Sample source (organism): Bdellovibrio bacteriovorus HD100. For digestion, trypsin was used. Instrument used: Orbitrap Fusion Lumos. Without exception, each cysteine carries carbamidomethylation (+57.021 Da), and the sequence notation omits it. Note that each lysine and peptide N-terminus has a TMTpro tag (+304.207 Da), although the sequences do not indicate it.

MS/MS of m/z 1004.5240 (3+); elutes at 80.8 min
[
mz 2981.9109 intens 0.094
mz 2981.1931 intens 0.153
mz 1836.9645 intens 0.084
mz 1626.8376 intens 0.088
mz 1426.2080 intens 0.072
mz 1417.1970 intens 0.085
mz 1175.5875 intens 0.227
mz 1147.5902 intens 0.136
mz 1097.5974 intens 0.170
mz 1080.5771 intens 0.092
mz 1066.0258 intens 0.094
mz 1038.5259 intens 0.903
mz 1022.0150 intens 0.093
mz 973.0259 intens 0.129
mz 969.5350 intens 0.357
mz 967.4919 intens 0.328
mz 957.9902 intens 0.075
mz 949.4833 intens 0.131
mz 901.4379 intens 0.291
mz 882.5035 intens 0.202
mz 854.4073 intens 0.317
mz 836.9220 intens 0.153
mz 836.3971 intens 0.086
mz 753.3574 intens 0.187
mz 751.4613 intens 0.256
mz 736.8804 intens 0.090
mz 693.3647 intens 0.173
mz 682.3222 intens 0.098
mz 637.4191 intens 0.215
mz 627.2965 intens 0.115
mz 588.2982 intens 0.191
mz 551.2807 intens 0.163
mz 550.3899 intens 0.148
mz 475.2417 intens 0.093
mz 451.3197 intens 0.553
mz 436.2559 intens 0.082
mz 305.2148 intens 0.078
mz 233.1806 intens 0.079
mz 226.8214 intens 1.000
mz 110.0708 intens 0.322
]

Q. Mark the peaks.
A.
110.0708,imm H
305.2148,intact tag
436.2559,b1
451.3197,y1
550.3899,y2
551.2807,b2
588.2982,b8++
627.2965,internal PISAEE
637.4191,y3
682.3222,b3
693.3647,b10++
736.8804,b11++
751.4613,y4
753.3574,b4
836.3971,b5-H2O
836.9220,b13++
854.4073,b5
882.5035,y5
901.4379,b14++
949.4833,b6-H2O
957.9902,b15++
967.4919,b6
969.5350,y6
1022.0150,b16++
1038.5259,b7
1080.5771,y7-NH3
1097.5974,y7
1147.5902,a8
1175.5875,b8
1626.8376,y12
1836.9645,y14

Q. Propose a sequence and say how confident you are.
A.
- MDMATLAHPISAEELQSMNSVK (high)